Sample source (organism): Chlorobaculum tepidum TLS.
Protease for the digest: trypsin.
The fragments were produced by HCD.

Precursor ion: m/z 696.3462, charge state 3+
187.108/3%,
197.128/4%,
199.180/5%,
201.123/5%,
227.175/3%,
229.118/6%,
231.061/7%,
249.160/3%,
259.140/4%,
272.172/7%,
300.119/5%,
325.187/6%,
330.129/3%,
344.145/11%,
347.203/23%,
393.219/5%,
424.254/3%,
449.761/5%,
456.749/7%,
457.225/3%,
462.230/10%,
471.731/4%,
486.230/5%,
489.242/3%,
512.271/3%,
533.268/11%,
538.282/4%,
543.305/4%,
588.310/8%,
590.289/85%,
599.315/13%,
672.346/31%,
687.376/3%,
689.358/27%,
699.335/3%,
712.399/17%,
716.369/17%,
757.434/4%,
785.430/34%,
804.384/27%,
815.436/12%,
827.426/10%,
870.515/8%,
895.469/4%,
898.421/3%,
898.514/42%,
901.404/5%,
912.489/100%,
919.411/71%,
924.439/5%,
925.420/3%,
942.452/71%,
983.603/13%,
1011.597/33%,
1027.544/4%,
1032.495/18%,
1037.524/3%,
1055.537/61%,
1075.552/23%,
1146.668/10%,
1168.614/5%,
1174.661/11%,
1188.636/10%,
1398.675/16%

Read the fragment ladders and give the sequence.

The precursor's neutral mass is 2086.017 Da, given m/z 696.3462 and charge 3+.

Starting from water plus a proton (19.018), the y series reads from the C-terminus:
y ion 347.203: +328.185 = an unread stretch
y ion 462.230: +115.027 = D
y ion 533.268: +71.038 = A
y ion 590.289: +57.021 = G
y ion 689.358: +99.069 = V
y ion 804.384: +115.026 = D
y ion 919.411: +115.027 = D
y ion 1032.495: +113.084 = L/I
Spacing between the final y ion and MH+: 1054.53 = an unread stretch

b series, reading in from the N-terminus, initial value a proton (1.007):
b ion 486.230: +485.223 = an unread stretch
b ion 599.315: +113.085 = L/I
b ion 712.399: +113.084 = L/I
b ion 827.426: +115.027 = D
b ion 942.452: +115.026 = D
b ion 1055.537: +113.085 = L/I
b ion 1168.614: +113.077 = L/I
b ion 1398.675: +230.061 = perhaps D + D

Sequence with mass gaps: {485.223}LLDDLLDDVGAD{328.185}. I and L are not distinguished.

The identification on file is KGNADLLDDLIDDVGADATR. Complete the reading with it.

The gap of 485.223 is KGNAD, calculated 485.223.
The gap of 328.185 is ATR, calculated 328.186.
Whole peptide: calculated 2086.018 Da, measured 2086.017.

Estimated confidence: secure
Marked peaks: 347.203: y3; 462.230: y4; 533.268: y5; 590.289: y6; 689.358: y7; 804.384: y8; 919.411: y9; 1032.495: y10; 486.230: b5; 599.315: b6; 712.399: b7; 827.426: b8; 942.452: b9; 471.731: b9^2; 1055.537: b10; 1168.614: b11; 1398.675: b13; 259.140: y2-17; 901.404: y9-18; 924.439: b9-18; 925.420: b9-17; 1037.524: b10-18; 272.172: a3; 1027.544: a10; 199.180: int. LL-28; 201.123: int. DL-28; 227.175: int. LL; 229.118: int. DL; 231.061: int. DD; 330.129: int. DDV; 344.145: int. LDD
Looks chimeric with: RFPAAELLLYPVQVQGER, 3+, precursor 696.05. Ions: 489.242: y4; 543.305: b5; 588.310: y5; 672.346: b6; 716.369: y6; 785.430: b7; 815.436: y7; 898.514: b8; 912.489: y8; 1011.597: b9; 1075.552: y9; 1174.661: b10; 1188.636: y10